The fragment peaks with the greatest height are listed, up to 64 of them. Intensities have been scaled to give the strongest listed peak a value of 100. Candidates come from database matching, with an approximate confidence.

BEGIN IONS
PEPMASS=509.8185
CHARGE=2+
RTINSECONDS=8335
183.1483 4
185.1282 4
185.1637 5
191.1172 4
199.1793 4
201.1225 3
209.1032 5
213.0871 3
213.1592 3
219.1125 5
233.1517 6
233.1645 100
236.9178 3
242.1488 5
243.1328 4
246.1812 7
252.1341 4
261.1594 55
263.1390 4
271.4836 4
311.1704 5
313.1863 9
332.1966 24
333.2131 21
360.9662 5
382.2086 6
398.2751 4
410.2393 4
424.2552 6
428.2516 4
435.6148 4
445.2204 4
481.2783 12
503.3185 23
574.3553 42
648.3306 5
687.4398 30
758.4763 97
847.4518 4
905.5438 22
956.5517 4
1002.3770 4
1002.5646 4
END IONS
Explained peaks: 246.1812: y2+ +VK; 333.2131: y3+ +S; 503.3185: y5+ +GL; 574.3553: y6+ +A; 687.4398: y7+ +I; 758.4763: y8+ +A; 905.5438: y9+ +F; 261.1594: b2+ +LF; 332.1966: b3+ +A; 233.1645: a2+; 185.1282: internal AI; 191.1172: internal FA-CO; 201.1225: internal LS; 219.1125: internal FA; 242.1488: internal IAG; 313.1863: internal AIAG
Best candidate: LFAIAGLSVK
Estimated confidence: 99%
Other possibilities: -
Chemical formula: C49H83N11O12; Calculated mass: 1017.6223 Da; Precursor error: +0.2 ppm; Matched intensity: 79%; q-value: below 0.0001; Protein match: Cobyric acid synthase (cobQ, Q8KDV6); Residues: 486-495; Residues the ladder does not order: G6-L7, V9-K10

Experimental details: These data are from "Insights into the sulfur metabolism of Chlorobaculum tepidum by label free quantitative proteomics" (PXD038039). Organism(s): Chlorobaculum tepidum TLS. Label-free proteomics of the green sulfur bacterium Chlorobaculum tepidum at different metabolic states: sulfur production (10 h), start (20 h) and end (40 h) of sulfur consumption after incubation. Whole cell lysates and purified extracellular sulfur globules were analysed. The proteins underwent trypsin digestion. For these spectra the fragmentation method was HCD.